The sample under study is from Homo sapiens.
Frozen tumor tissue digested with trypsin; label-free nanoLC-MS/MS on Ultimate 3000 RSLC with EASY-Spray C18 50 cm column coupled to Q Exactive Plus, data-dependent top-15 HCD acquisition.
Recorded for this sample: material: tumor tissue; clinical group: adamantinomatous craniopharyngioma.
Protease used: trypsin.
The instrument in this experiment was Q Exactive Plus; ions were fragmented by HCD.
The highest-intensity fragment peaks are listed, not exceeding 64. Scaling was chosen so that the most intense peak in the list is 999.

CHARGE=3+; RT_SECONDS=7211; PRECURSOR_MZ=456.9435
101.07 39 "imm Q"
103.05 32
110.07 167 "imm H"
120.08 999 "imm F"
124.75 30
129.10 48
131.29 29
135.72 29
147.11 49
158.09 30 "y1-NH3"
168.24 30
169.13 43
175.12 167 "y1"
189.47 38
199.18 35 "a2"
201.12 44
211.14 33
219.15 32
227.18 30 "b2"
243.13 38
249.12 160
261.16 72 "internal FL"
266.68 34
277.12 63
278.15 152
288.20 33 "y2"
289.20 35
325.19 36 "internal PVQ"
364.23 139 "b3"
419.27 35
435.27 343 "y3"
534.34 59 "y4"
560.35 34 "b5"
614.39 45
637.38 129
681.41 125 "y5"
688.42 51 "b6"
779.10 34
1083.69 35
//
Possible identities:
- LIHPVQFVFLR 99%
Mods: none
Elemental formula: C68H105N17O13
Theoretical neutral mass: 1367.8078 Da
Precursor error: +0.7 ppm
Explained intensity: 66%
Bond coverage: 8 of 10
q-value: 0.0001
Protein's organism: Homo sapiens